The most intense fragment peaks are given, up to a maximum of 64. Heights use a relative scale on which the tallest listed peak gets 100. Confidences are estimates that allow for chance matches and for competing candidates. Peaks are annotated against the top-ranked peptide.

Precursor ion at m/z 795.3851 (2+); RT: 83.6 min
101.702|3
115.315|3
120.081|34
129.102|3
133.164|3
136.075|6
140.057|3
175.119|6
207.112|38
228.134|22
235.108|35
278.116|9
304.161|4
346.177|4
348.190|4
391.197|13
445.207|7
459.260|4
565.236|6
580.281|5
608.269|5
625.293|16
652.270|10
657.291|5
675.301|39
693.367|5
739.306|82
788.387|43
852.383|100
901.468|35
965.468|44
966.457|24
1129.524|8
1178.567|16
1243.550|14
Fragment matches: 175.119 is y1+, 304.161 is y2+, 565.236 is y4+, 652.270 is y5+, 739.306 is y6+, 852.383 is y7+, 965.468 is y8+, 235.108 is b2+, 348.190 is b3+, 625.293 is b5+, 675.301 is y6-CH4SO+, 788.387 is y7-CH4SO+, 901.468 is y8-CH4SO+, 445.207 is b4-NH3+, 608.269 is b5-NH3+, 207.112 is a2+, 228.134 is internal LN, 391.197 is internal LNY, 120.081 is imm F, 136.075 is imm Y
Best match: SFLNYLLSSNM[Oxidation]ER
Reliability: 99%
Modifications: oxidation on M11
Formula: C69H108N18O23S
Monoisotopic mass: 1588.7555 Da
Precursor mass error: +0.1 ppm
Share of listed intensity explained: 83%
Cleavages seen: 9 of 12
Source protein: Dynein, axonemal, heavy chain 3, isoform D (Dnah3, Q9VZ77)
Position in protein: 472-484
Taxon: Drosophila melanogaster
Order not shown by the fragments: S1-F2, N4-Y5, N10-M11

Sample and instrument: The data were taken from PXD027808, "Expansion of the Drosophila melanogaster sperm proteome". Organism(s): Drosophila melanogaster. The sample: strain: w1118; material: sperm from seminal vesicles; time: 7 days old; medium: cornmeal medium. The digesting enzyme was trypsin. Spectrometer: Q Exactive.